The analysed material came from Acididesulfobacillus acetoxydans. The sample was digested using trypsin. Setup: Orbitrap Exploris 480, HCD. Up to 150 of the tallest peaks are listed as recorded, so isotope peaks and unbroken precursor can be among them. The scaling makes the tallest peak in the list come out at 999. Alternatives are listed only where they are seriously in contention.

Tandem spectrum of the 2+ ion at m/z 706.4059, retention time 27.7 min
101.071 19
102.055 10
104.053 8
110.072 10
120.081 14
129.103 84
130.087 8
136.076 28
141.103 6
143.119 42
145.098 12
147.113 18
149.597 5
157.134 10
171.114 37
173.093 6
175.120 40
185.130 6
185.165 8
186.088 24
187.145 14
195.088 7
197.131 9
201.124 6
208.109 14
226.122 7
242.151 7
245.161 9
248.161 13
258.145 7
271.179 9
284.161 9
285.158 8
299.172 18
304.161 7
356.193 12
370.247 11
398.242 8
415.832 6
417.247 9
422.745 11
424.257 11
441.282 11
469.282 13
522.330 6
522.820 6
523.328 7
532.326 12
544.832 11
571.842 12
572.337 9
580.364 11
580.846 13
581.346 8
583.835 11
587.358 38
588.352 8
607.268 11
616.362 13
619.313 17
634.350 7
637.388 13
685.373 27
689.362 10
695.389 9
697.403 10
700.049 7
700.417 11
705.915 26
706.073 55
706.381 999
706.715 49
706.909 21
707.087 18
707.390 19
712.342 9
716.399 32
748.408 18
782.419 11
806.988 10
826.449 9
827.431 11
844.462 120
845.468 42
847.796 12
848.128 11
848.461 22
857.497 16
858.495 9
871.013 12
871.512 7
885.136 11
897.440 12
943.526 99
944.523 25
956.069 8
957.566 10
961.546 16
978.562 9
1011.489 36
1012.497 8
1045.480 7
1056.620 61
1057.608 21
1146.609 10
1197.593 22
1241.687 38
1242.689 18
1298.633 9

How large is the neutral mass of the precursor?
1410.797 Da, from (m/z − 1.00728) × 2.

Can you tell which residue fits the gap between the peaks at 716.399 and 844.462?
Between the peaks lies a gap of 128.063, matching glutamine (Q), for which the residue mass is 128.059.

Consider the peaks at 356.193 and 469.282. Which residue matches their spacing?
Here the gap is 113.089, a match for leucine or isoleucine (L/I) with its residue mass of 113.084.

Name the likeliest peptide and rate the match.
AVGQLVQEGLLER
Probability: 99%

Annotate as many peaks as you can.
101.07 imm Q
102.06 imm E
143.12 a2
171.11 b2
175.12 y1
285.16 VGQ internal
299.17 GQL internal
304.16 y2
356.19 b4
398.24 VGQL internal
417.25 y3
441.28 a5
469.28 b5
583.84 y10-H2O^2+
587.36 y5
697.40 parent-H2O^2+
716.40 y6
826.45 y7-H2O
827.43 y7-NH3
844.46 y7
845.47 y7 13C
943.53 y8
944.52 y8 13C
1056.62 y9
1241.69 y11
1242.69 y11 13C

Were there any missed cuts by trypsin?
Zero.